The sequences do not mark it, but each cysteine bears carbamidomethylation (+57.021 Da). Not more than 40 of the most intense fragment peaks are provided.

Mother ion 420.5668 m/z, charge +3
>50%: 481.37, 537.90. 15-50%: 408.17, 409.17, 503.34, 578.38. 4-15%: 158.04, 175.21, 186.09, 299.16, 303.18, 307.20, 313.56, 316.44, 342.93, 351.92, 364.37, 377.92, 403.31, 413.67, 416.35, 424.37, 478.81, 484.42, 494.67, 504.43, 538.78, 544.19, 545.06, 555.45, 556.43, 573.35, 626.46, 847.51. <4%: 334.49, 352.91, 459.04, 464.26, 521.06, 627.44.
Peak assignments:
175.21 y1
484.42 y4
847.51 y7
424.37 y7^2
481.37 y8^2
537.90 y9^2
573.35 y10^2
186.09 b2
299.16 b3
ID: NALNPEHPVIR
Estimated confidence: 99%
PTMs: none
Molecular formula: C55H90N18O16
Share of listed intensity explained: 40%
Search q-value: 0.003
Protein match: Pyruvate:ferredoxin oxidoreductase (nifJ_3, A0A136WEC6)
Position in protein: 206-216
Neutral mass: 1258.679 Da
Order not shown by the fragments: P5-H7, P8-I10

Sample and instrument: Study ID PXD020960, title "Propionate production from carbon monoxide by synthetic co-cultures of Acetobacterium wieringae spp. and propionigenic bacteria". Species in the dataset: Acetobacterium wieringae and Anaerotignum neopropionicum DSM 3847. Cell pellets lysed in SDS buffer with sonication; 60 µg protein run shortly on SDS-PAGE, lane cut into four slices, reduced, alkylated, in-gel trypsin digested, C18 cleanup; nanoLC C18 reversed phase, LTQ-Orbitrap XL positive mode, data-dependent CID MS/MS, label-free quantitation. Recorded for this sample: strain: Acetobacterium wieringae strain JM + Anaerotignum neopropionicum DSM 3847; material: cell pellet; treatment: carbon monoxide with 20 mM acetate; medium: basal medium with 1 mM formate, 0.1 g/L yeast extract, 20 mM acetate, CO/N2/CO2 (50:30:20) headspace; time: day 4; extract: SDS lysate, in-gel trypsin digest; fraction: gel slice 2. The proteins underwent trypsin digestion. Which fragmentation method? CID. Expect fragment mass errors of up to 0.5 m/z.